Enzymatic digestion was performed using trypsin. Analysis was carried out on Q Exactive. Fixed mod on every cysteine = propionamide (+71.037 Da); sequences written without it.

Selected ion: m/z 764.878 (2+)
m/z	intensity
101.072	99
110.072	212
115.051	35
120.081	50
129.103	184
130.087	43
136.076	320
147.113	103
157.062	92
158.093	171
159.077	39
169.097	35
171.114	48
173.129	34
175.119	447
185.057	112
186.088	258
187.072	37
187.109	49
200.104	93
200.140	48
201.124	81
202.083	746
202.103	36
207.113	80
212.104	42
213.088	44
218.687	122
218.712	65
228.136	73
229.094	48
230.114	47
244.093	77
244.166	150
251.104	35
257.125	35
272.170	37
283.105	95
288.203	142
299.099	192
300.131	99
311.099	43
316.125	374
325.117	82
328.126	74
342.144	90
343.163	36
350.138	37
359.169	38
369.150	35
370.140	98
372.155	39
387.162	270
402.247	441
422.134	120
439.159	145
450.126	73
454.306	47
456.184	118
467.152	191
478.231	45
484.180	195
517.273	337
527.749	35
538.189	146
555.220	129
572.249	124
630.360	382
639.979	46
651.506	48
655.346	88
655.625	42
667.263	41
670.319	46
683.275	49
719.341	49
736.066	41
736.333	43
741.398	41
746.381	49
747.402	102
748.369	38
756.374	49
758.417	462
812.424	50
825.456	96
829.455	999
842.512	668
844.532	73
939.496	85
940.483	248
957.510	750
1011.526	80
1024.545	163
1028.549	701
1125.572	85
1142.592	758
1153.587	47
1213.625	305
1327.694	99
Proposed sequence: SNNANAQAQLDNLR (prob. 99%)
Modifications: none; Chemical formula: C60H101N23O24; Calculated mass: 1527.7390 Da; Explained intensity: 64%; Bond coverage: 12 of 13; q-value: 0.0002; Precursor neutral mass: 1527.741 Da
Interpreted peaks:
m/z 101.072: imm(Q)
m/z 158.093: y1-NH3
m/z 175.119: y1
m/z 185.057: b2-NH3
m/z 186.088: int. NA
m/z 200.104: int. AQ
m/z 200.140: int. NL-CO
m/z 202.083: b2
m/z 228.136: int. NL
m/z 229.094: int. NN
m/z 257.125: int. ANA
m/z 288.203: y2
m/z 299.099: b3-NH3
m/z 300.131: int. NNA
m/z 316.125: b3
m/z 343.163: int. LDN
m/z 359.169: a4
m/z 369.150: b4-H2O
m/z 370.140: b4-NH3
m/z 387.162: b4
m/z 402.247: y3
m/z 484.180: b5-NH3
m/z 517.273: y4
m/z 555.220: b6-NH3
m/z 572.249: b6
m/z 630.360: y5
m/z 683.275: b7-NH3
m/z 758.417: y6
m/z 812.424: y7-NH3
m/z 829.455: y7
m/z 939.496: y8-H2O
m/z 940.483: y8-NH3
m/z 957.510: y8
m/z 1011.526: y9-NH3
m/z 1028.549: y9
m/z 1125.572: y10-NH3
m/z 1142.592: y10
m/z 1213.625: y11